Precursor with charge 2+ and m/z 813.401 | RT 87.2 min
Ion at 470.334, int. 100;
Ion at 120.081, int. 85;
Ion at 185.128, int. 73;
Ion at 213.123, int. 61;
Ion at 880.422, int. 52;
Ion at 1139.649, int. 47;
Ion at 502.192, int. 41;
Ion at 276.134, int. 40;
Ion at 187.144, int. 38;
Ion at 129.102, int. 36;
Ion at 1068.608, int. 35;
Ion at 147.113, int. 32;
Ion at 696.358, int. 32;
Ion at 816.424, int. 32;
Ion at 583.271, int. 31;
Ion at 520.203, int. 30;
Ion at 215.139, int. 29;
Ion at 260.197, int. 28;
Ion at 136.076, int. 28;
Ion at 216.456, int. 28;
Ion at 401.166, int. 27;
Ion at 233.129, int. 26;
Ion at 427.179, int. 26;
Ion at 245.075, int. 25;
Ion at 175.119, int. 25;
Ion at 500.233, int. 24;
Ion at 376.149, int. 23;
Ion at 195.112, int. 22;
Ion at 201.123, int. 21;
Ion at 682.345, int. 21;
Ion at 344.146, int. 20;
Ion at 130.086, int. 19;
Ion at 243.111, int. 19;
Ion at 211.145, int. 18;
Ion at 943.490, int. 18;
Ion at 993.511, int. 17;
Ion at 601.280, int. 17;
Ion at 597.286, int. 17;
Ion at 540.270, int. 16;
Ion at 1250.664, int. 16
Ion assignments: 147.11 -> y1, 880.42 -> y7, 993.51 -> y8, 1250.66 -> y11, 376.15 -> b3, 520.20 -> b5, 129.10 -> y1-H2O, 130.09 -> y1-NH3, 816.42 -> y7-CH4SO, 243.11 -> b2-H2O, 502.19 -> b5-H2O, 233.13 -> a2, 120.08 -> imm. F
Assignment: [Acetyl]-AFDSGIIPM[Oxidation]EFVNK
ID confidence: toss-up

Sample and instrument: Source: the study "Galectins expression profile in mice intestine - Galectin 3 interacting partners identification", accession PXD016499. Species: Mus musculus. Sample conditions: strain: C57BL/6; material: jejunum enterocytes. For digestion, trypsin was used. The fragments were produced by HCD.